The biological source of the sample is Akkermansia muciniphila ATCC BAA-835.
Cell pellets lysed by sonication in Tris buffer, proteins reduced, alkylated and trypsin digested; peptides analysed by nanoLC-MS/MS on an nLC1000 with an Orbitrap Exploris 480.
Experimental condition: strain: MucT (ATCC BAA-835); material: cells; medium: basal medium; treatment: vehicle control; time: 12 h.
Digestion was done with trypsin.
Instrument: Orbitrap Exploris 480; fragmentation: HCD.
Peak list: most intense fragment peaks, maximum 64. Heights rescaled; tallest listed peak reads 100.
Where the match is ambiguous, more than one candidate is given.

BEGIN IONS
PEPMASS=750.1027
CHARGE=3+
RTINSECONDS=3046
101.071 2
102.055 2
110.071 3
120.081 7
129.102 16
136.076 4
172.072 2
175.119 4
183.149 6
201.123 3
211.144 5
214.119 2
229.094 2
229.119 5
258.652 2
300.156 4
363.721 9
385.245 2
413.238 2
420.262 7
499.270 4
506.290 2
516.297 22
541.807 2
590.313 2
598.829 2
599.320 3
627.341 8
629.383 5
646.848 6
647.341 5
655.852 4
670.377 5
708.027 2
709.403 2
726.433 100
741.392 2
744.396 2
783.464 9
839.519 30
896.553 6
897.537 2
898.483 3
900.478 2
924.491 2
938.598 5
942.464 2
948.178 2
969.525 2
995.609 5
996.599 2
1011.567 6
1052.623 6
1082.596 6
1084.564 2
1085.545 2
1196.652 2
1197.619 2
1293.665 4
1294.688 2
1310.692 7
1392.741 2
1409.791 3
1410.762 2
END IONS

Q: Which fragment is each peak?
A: 102.055 -> imm E, 172.072 -> int NG, 175.119 -> y1, 183.149 -> int LP-CO, 201.123 -> a2, 211.144 -> int LP, 214.119 -> int GGV, 229.094 -> int NGG, 229.119 -> b2, 258.652 -> y4++, 300.156 -> b3, 363.721 -> y6++, 385.245 -> a4, 413.238 -> b4, 420.262 -> y7++, 499.270 -> y4-NH3, 506.290 -> b9++, 516.297 -> y4, 541.807 -> b10++, 590.313 -> b11-NH3++, 598.829 -> b11++, 627.341 -> b12++, 629.383 -> y5, 646.848 -> b13-H2O++, 647.341 -> b13-NH3++, 655.852 -> b13++, 670.377 -> b6, 709.403 -> y6-NH3, 726.433 -> y6, 783.464 -> b7, 839.519 -> y7, 896.553 -> b8, 995.609 -> y9, 1011.567 -> b9, 1052.623 -> y10, 1196.652 -> b11, 1293.665 -> b13-NH3, 1310.692 -> b13, 1392.741 -> b14-NH3

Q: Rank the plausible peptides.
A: LDALKEILDANGGVLPLPMIR (confidence 90%)